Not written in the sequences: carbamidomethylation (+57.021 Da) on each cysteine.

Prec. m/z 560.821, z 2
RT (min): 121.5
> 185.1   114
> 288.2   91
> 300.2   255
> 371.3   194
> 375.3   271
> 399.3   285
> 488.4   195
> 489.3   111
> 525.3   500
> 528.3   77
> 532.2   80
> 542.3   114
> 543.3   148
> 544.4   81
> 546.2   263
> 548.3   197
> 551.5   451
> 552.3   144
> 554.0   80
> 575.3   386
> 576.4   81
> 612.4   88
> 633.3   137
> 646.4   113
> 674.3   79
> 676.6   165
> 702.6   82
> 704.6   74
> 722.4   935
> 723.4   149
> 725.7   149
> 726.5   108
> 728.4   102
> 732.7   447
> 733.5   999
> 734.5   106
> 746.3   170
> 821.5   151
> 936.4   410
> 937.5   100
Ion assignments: 288.2: y2 +IR, 375.3: y3 +S, 488.4: y4 +L, 575.3: y5 +S, 722.4: y6 +F, 821.5: y7 +V, 936.4: y8 +D, 525.3: y9++ +L, 185.1: b2 +AL, 300.2: b3 +D, 399.3: b4 +V, 546.2: b5 +F, 633.3: b6 +S, 746.3: b7 +L, 704.6: y6-H2O, 528.3: b5-H2O, 728.4: b7-H2O, 371.3: a4, 551.5: precursor-H2O++, 576.4: y5 isotope, 723.4: y6 isotope, 937.5: y8 isotope
Best hit: ALDVFSLSIR
Chance of being right: 99%
Next best: -
Formula: C51H85N13O15; Monoisotopic mass: 1119.6288 Da; Cleavages seen: 8 of 9; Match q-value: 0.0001; Observed mass: 1119.627 Da; Order not fixed by the main ion series: I9-R10

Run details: Source species: Magallana gigas. Sample details: material: gill mitochondria; extract: phosphoprotein-enriched mitochondrial proteins. enzyme=trypsin. Fragmentation method: CID. Fragment m/z values are accurate only to about 0.5.